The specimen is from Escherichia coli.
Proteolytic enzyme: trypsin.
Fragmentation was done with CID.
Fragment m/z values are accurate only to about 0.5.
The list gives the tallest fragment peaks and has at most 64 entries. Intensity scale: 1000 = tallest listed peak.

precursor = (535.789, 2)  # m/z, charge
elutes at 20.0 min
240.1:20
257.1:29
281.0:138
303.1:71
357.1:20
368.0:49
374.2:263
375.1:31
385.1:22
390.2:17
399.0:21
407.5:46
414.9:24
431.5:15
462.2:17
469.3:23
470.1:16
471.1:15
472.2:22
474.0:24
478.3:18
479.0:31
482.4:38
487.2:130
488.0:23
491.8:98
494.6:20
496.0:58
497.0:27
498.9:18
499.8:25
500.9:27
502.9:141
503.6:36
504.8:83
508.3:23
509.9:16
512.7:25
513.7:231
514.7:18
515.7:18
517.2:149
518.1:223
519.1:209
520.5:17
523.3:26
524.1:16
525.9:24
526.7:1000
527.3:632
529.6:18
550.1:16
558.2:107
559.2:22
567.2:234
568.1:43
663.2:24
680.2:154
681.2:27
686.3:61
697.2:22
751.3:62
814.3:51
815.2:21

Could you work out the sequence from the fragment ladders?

For precursor m/z 535.789 and charge 2+: neutral mass 1069.563 Da.

y series, read from the C-terminus, beginning at water plus a proton (19.018):
y2 303.1: +284.1 = a gap (could be F + H, or H + M(+15.99), or K/Q + R, in either order)
y3 374.2: +71.1 = A
y4 487.2: +113.0 = L/I
y5 558.2: +71.0 = A
y6 686.3: +128.1 = K/Q
y7 814.3: +128.0 = K/Q
What remains between the final y ion and the whole peptide (MH+)? 256.3 = perhaps K/Q + K/Q

The b series goes from the N-terminus, and its starting value is a proton (1.007):
b2 257.1: +256.1 = perhaps K/Q + K/Q
b3 385.1: +128.0 = K/Q
b? 697.2: +312.1 = perhaps R + R
(MH+ - H2O) less the final b ion: 355.4 = residues not identified by this step

What the steps support is [256.1 Da](K/Q)(K/Q)ALA[284.1 Da]; they leave the rest open. L is written for L/I.

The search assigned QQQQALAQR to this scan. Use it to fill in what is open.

256.1 Da is QQ, whose residues add up to 256.117.
284.1 Da is QR, whose residues add up to 284.160.
Calculated mass 1069.563 Da; observed 1069.563 Da.

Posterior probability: 99%
Ion assignments:
m/z 240.1: b2-17
m/z 257.1: b2
m/z 303.1: y2
m/z 368.0: b3-17
m/z 374.2: y3
m/z 375.1: y3 M+1
m/z 385.1: b3
m/z 487.2: y4
m/z 488.0: y4 M+1
m/z 526.7: precursor-18^2+
m/z 558.2: y5
m/z 559.2: y5 M+1
m/z 567.2: b5-17
m/z 568.1: b5-17 M+1
m/z 680.2: b6-17
m/z 681.2: b6-17 M+1
m/z 686.3: y6
m/z 697.2: b6
m/z 751.3: b7-17
m/z 814.3: y7
m/z 815.2: y7 M+1